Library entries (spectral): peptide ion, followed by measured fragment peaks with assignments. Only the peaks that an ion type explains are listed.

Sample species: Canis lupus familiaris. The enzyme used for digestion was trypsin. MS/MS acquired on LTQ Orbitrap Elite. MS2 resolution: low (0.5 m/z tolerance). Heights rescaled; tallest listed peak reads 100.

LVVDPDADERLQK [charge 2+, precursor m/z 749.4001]
427.27	17	b4
430.26	8	y7++
536.31	86	y9++
593.97	16	y10++
643.25	36	y11++
673.39	18	y5
674.48	7	y5 13C
797.37	4	a8
825.38	10	b8
859.53	31	y7
926.42	10	a9
954.55	4	b9
1054.44	14	y9-NH3
1071.53	100	y9
1072.54	39	y9 13C
1093.46	4	b10-NH3
1186.51	15	y10
1187.51	6	y10 13C
1223.62	4	b11
1285.67	15	y11
1351.67	6	b12
1352.71	5	b12 13C
Confidence in the match: 99%